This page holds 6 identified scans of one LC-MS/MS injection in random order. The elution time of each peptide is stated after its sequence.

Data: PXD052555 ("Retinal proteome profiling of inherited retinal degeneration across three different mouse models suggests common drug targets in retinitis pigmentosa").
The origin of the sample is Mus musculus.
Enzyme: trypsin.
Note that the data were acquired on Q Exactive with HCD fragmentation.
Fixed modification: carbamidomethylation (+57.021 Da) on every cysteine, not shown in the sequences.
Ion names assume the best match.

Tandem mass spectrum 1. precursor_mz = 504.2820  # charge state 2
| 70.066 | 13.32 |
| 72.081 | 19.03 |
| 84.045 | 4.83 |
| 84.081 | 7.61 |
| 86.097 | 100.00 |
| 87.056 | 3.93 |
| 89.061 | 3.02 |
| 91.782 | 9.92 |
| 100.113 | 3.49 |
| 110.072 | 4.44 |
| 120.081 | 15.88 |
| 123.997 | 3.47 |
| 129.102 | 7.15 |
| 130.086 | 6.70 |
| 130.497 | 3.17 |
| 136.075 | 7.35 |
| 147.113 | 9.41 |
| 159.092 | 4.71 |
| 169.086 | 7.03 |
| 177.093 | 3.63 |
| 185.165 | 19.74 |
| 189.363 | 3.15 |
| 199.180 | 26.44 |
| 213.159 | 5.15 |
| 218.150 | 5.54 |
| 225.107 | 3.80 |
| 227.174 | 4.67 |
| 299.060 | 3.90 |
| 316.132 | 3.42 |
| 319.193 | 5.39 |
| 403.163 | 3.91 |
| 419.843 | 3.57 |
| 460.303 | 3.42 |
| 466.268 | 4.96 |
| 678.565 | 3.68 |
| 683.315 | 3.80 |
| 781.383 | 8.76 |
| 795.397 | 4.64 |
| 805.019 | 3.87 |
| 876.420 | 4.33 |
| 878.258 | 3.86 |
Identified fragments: 147.11 y1, 218.15 y2, 319.19 y3, 466.27 y4, 781.38 y6, 227.17 b2, 129.10 y1-H2O, 130.09 y1-NH3, 199.18 a2, 84.05 immonium E-H2O, 84.08 immonium K-NH3, 86.10 immonium L/I, 120.08 immonium F, 159.09 immonium W
Sequence: IIEWFTAK
Estimated probability: 0.99
Recorded at 94.6 min

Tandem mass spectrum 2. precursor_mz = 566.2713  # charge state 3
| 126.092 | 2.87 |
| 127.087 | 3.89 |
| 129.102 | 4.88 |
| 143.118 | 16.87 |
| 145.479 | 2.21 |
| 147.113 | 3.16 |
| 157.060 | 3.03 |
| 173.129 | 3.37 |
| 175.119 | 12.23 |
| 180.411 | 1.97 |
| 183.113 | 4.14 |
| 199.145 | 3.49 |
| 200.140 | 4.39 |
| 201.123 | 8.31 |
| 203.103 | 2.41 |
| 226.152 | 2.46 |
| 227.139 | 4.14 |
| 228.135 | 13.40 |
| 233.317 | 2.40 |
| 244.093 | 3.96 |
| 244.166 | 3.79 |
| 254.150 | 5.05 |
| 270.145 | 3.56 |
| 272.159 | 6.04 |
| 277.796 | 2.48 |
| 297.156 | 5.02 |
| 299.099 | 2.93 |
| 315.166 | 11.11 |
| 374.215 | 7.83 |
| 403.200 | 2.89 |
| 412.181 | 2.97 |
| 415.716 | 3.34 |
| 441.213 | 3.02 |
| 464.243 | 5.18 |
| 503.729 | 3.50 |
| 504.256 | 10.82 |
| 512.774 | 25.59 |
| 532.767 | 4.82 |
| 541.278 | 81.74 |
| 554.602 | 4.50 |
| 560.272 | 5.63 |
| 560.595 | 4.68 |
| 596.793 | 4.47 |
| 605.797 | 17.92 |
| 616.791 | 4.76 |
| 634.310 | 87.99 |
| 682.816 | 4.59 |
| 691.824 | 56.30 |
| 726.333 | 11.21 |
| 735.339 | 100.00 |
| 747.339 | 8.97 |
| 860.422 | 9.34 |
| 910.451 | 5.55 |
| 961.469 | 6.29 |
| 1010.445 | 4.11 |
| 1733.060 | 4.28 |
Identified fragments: 175.12 y1, 374.22 y3, 560.27 y5, 415.72 y8++, 464.24 y9++, 512.77 y10++, 541.28 y11++, 605.80 y12++, 634.31 y13++, 691.82 y14++, 735.34 y15++, 228.14 b3, 315.17 b4, 910.45 y9-NH3, 504.26 y10-NH3++, 532.77 y11-NH3++, 596.79 y12-H2O++, 682.82 y14-H2O++, 726.33 y15-H2O++, 297.16 b4-H2O, 412.18 b5-H2O, 200.14 a3, 560.60 p-NH3+++, 173.13 internal LS-CO, 183.11 internal LS-H2O, 201.12 internal LS, 244.09 internal GEG
Sequence: GGLSDGEGPPGGRGEAQR
Estimated probability: 0.99
Recorded at 27.0 min

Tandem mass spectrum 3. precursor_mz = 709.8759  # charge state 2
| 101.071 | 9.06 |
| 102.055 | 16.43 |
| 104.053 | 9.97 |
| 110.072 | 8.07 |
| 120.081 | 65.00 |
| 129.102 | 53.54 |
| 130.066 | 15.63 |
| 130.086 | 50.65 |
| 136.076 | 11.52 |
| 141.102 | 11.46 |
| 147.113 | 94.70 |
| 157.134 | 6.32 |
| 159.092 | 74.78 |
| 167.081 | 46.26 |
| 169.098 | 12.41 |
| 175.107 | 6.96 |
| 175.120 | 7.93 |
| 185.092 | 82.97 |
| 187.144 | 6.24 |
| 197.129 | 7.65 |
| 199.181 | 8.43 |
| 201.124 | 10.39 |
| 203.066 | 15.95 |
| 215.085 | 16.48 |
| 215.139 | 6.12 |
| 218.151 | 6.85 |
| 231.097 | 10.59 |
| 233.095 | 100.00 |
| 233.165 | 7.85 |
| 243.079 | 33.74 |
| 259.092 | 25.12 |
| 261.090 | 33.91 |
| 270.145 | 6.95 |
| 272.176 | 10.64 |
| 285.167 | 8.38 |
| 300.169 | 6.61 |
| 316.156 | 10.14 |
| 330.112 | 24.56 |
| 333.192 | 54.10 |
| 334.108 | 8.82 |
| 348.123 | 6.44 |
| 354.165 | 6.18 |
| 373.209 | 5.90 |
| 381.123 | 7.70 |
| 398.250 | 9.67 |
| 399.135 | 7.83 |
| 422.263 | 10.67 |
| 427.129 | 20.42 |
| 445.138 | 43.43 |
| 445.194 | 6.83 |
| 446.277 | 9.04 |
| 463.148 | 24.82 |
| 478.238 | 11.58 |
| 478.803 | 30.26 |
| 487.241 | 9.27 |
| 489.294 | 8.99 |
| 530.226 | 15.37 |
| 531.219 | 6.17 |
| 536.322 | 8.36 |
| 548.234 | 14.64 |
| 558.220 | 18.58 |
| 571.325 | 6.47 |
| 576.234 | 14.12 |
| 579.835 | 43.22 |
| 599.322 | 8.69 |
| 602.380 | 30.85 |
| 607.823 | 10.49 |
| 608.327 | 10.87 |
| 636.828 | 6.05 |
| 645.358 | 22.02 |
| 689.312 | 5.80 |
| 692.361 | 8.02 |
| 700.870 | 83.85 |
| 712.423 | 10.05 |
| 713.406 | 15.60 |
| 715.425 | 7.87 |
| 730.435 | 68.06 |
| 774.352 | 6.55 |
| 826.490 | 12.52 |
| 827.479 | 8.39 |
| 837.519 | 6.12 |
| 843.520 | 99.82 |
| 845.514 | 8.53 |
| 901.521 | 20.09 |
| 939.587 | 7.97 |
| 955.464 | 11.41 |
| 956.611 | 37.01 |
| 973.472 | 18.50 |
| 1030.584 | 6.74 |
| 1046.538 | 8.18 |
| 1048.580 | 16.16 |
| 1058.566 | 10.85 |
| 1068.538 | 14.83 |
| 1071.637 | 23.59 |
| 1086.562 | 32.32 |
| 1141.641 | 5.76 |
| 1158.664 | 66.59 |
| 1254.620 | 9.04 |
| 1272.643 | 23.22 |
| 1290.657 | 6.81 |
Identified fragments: 147.11 y1, 333.19 y2, 446.28 y3, 602.38 y4, 730.44 y5, 843.52 y6, 422.26 y6++, 956.61 y7, 478.80 y7++, 1071.64 y8, 536.32 y8++, 1158.66 y9, 579.84 y9++, 645.36 y10++, 261.09 b2, 348.12 b3, 463.15 b4, 576.23 b5, 689.31 b6, 973.47 b8, 487.24 b8++, 1086.56 b9, 1272.64 b10, 636.83 b10++, 129.10 y1-H2O, 130.09 y1-NH3, 713.41 y5-NH3, 826.49 y6-NH3, 939.59 y7-NH3, 1141.64 y9-NH3, 571.33 y9-NH3++, 243.08 b2-H2O, 330.11 b3-H2O, 445.14 b4-H2O, 558.22 b5-H2O, 955.46 b8-H2O, 478.24 b8-H2O++, 1068.54 b9-H2O, 1254.62 b10-H2O, 102.06 a1, 233.10 a2, 548.23 a5, 1058.57 a9, 700.87 p-H2O++, 203.07 internal SD, 272.18 internal LW-CO, 285.17 internal QR, 300.17 internal LW, 334.11 internal MSD, 398.25 internal IQR, 101.07 immonium Q, 104.05 immonium M, 159.09 immonium W
Sequence: EMSDIIQRLWK
Estimated probability: 0.99
Recorded at 111.2 min

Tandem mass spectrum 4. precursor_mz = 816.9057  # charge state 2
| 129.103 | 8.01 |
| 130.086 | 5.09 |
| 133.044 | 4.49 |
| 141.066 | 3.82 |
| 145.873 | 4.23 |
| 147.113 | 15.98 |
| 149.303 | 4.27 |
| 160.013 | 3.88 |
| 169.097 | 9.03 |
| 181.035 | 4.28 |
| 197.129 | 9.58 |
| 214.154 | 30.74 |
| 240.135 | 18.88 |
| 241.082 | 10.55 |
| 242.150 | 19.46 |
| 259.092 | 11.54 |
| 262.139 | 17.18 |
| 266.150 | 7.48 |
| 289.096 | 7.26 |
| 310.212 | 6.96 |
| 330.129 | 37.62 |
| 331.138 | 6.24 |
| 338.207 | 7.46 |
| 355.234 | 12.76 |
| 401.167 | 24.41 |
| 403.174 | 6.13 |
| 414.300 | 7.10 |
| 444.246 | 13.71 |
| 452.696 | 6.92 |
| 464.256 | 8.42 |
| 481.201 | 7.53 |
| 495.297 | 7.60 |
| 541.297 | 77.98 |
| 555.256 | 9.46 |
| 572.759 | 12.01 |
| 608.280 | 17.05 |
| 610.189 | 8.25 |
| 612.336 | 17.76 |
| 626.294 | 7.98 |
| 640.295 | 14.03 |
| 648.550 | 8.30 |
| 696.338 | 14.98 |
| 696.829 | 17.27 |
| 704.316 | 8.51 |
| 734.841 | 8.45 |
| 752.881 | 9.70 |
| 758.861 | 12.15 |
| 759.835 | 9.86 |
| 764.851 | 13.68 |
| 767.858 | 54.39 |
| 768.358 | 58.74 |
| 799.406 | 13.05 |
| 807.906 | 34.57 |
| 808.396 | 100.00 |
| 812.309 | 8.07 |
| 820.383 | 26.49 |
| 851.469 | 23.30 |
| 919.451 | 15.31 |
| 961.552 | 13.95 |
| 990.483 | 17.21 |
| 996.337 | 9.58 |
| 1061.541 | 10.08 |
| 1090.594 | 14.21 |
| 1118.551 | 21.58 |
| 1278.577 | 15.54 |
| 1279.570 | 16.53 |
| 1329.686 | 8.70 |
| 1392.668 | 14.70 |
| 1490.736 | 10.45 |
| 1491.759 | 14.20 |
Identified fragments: 147.11 y1, 262.14 y2, 820.38 y7, 919.45 y8, 990.48 y9, 1061.54 y10, 1118.55 y11, 1278.58 y12, 696.34 y13++, 752.88 y14++, 242.15 b2, 355.23 b3, 129.10 y1-H2O, 130.09 y1-NH3, 338.21 b3-NH3, 555.26 b5-NH3, 626.29 b6-NH3, 734.84 b14-H2O++, 214.15 a2, 807.91 p-H2O++, 808.40 p-NH3++, 289.10 internal CGA, 133.04 immonium C(cam), 1279.57 y12 isotope
Sequence: QLLCGAAVGTREDDK
Estimated probability: 0.99
Recorded at 44.5 min

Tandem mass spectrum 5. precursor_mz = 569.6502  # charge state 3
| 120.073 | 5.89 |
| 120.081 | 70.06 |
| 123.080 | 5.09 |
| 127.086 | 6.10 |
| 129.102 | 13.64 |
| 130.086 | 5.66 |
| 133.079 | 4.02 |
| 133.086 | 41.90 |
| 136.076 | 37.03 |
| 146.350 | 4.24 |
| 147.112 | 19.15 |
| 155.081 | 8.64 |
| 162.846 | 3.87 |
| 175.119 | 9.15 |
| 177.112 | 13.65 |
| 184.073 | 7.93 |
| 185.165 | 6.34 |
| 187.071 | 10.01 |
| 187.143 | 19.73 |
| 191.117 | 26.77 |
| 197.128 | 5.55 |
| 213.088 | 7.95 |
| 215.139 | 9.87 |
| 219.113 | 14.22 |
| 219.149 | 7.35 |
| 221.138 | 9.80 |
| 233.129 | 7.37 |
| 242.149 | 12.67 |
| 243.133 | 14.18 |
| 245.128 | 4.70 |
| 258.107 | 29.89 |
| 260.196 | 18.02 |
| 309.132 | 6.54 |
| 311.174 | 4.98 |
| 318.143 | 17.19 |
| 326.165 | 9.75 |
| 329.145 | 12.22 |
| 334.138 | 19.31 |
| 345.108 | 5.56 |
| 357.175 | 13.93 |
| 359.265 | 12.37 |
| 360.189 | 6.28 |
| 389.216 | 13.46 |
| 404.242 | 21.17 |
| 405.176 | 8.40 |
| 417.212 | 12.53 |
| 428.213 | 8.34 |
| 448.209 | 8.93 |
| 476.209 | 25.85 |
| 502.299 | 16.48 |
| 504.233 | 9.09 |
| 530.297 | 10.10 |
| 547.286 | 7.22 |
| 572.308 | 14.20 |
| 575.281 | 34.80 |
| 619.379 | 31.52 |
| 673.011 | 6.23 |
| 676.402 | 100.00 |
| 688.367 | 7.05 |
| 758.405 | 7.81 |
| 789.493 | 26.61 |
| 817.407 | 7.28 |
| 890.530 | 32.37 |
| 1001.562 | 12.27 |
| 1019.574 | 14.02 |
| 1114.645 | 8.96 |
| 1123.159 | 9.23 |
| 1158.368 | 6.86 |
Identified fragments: 147.11 y1, 260.20 y2, 359.27 y3, 619.38 y5, 676.40 y6, 789.49 y7, 890.53 y8, 1019.57 y9, 219.11 b2, 334.14 b3, 405.18 b4, 476.21 b5, 575.28 b6, 688.37 b7, 817.41 b8, 129.10 y1-H2O, 130.09 y1-NH3, 1001.56 y9-H2O, 1114.65 y10-H2O, 191.12 a2, 547.29 a6, 127.09 internal GP-CO, 155.08 internal GP, 187.07 internal AD, 187.14 internal TL-CO, 197.13 internal TL-H2O, 215.14 internal TL, 242.15 internal AAV, 243.13 internal LE, 258.11 internal ADA, 318.14 internal GPY, 329.15 internal ADAA, 357.18 internal DAAV, 360.19 internal PYV, 417.21 internal GPYV, 120.08 immonium F, 136.08 immonium Y
Sequence: FADAAVLETLGPYVLK
Estimated probability: 0.99
Recorded at 114.2 min

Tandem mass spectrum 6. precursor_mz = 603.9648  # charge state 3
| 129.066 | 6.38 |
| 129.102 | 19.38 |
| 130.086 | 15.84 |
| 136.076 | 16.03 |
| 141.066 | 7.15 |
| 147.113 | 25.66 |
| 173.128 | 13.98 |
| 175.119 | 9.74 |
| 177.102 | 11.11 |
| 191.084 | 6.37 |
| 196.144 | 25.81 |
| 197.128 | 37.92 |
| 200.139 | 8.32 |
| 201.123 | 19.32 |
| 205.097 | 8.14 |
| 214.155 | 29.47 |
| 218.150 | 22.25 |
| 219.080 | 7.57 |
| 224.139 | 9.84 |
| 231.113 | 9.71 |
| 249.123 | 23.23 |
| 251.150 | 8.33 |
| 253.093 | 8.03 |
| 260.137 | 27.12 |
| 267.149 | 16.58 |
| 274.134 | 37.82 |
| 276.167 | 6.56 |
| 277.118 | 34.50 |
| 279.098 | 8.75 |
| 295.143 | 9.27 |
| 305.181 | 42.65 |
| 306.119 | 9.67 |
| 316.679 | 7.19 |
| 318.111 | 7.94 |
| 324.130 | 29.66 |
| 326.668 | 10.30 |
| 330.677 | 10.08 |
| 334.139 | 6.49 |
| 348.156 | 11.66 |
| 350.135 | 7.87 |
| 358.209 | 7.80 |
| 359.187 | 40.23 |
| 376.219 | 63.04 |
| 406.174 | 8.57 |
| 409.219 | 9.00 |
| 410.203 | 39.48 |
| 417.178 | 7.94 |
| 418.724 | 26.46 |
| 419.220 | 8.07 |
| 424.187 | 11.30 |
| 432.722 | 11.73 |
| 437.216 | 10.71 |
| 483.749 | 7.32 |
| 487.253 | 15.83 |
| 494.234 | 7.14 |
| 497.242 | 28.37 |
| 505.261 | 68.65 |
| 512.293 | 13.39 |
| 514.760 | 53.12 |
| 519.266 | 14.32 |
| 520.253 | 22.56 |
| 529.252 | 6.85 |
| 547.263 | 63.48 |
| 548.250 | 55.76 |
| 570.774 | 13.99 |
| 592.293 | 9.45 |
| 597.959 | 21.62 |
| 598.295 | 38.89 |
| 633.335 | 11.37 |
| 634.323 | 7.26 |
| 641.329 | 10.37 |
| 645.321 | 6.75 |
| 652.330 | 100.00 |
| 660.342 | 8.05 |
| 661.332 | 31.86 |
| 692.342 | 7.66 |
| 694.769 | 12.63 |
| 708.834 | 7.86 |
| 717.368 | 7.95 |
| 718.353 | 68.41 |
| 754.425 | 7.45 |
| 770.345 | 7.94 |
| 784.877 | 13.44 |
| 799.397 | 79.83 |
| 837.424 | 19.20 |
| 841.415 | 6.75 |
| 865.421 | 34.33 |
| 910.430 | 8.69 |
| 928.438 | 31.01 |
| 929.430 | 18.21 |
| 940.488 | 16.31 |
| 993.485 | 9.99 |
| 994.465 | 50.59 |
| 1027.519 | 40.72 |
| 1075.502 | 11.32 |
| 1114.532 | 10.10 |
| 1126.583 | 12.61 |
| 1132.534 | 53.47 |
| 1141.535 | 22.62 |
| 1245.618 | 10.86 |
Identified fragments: 147.11 y1, 218.15 y2, 305.18 y3, 376.22 y4, 505.26 y5, 652.33 y6, 326.67 y6++, 799.40 y7, 928.44 y8, 1075.50 y9, 1132.53 y10, 1245.62 y11, 784.88 y14++, 841.42 y15++, 129.10 y1-H2O, 130.09 y1-NH3, 200.14 y2-H2O, 201.12 y2-NH3, 358.21 y4-H2O, 487.25 y5-H2O, 634.32 y6-H2O, 910.43 y8-H2O, 529.25 y9-H2O++, 224.14 b2-H2O, 410.20 b4-H2O, 547.26 b5-H2O, 548.25 b5-NH3, 274.13 b5-H2O++, 660.34 b6-H2O, 661.33 b6-NH3, 330.68 b6-H2O++, 717.37 b7-H2O, 718.35 b7-NH3, 865.42 b8-NH3, 432.72 b8-H2O++, 993.49 b9-H2O, 994.47 b9-NH3, 497.24 b9-H2O++, 1141.54 b10-NH3, 570.77 b10-H2O++, 708.83 b12-H2O++, 214.16 a2, 597.96 p-H2O+++, 598.30 p-NH3+++, 177.10 internal GF-CO, 205.10 internal GF, 249.12 internal FE-CO, 251.15 internal HL, 253.09 internal DH, 267.15 internal FF-CO, 277.12 internal FE, 295.14 internal FF, 324.13 internal ADH, 334.14 internal GFE, 348.16 internal FEA, 406.17 internal FEF-H2O, 424.19 internal FEF, 437.22 internal LADH
Sequence: QLADHLGFEFFEASAK
Estimated probability: 0.99
Recorded at 111.2 min